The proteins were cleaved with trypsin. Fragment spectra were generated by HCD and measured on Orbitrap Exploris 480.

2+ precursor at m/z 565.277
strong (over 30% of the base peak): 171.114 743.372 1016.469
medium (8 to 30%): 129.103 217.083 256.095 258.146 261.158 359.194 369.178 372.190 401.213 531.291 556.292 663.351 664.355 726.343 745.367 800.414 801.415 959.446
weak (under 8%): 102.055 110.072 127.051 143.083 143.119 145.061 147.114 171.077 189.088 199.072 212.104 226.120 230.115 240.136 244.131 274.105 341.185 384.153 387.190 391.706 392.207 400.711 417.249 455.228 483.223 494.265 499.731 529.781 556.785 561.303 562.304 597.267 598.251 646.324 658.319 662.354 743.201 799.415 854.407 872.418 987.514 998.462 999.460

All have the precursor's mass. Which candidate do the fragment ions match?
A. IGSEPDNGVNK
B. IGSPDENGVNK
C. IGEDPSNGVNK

A = IGSEPDNGVNK. b and y ions that find a matching peak: 13 for A, 9 for B and 7 for C.

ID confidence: 0.90
Peaks accounted for:
102.06	imm(E)
127.05	internal-GS-H2O
129.10	y1-H2O
143.12	a2
145.06	internal-GS
147.11	y1
171.11	b2
189.09	internal-SE-CO
199.07	internal-SE-H2O
217.08	internal-SE
240.14	b3-H2O
244.13	y2-NH3
256.10	internal-GSE-H2O
258.15	b3
261.16	y2
274.11	internal-GSE
359.19	a4
369.18	b4-H2O
372.19	y7^2
384.15	internal-PDNG
387.19	b4
417.25	y4
483.22	internal-PDNGV
499.73	y10-H2O^2
531.29	y5
597.27	internal-PDNGVN
646.32	y6
726.34	y7-NH3
743.37	y7
854.41	y8-H2O
872.42	y8
959.45	y9
998.46	y10-H2O
999.46	y10-H2O M+1
1016.47	y10
Likely co-fragmented peptide: AASVHTVESAR, 2+, precursor 564.30. Ions: b2 143.08, b3 230.12, y5 561.30, y6 662.35, y7 799.42